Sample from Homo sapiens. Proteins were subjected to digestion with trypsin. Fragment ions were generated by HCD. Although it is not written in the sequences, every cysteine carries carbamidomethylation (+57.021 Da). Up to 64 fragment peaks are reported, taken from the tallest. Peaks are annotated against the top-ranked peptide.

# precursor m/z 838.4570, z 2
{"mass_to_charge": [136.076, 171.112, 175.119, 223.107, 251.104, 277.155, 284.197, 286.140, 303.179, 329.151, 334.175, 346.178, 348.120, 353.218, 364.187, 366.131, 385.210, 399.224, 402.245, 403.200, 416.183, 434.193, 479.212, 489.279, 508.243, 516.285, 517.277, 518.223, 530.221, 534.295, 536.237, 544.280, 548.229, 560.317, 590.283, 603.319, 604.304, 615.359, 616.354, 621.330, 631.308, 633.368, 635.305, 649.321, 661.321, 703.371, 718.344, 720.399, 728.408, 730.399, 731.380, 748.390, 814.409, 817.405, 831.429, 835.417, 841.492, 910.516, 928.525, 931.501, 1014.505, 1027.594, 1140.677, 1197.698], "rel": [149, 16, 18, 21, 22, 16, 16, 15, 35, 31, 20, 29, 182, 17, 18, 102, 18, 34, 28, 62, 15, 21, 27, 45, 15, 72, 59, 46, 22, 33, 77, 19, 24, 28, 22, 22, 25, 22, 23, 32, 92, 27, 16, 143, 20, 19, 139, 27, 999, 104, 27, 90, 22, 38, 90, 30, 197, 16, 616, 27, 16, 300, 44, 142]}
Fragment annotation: 728.41 (y8), 928.53 (y10), 1027.59 (y11), 841.49 (y9), 348.12 (b3-H2O), 136.08 (Imm-Y), 649.32 (b6), 1197.70 (y13), 366.13 (b3), 631.31 (b6-H2O), 748.39 (b7), 536.24 (b5), 518.22 (b5-H2O), 489.28 (y5), 1140.68 (y12), 817.41 (b8-H2O), 303.18 (y3), 621.33 (a6), 835.42 (b8), 346.18 (int. SYL-H2O), 402.25 (y4), 560.32 (y6), 479.21 (b4), 720.40 (a7), 251.10 (int. SY), 223.11 (int. SY-CO), 334.18 (int. YLG), 364.19 (int. SYL), 175.12 (y1), 353.22 (int. LPAA), 910.52 (y10-H2O), 171.11 (int. LG), 277.16 (int. YL), 284.20 (int. LGL), 508.24 (a5)
Ranked matches:
1. N(+0.98)SYLGLVSLPAASVAGR - 0.99
Monoisotopic mass: 1674.8941 Da
Cleavages seen: 12 of 16
Protein: Disabled homolog 2-interacting protein (DAB2IP, Q5VWQ8)
Order not fixed by the main ion series: N1-Y3, P10-A11, A15-G16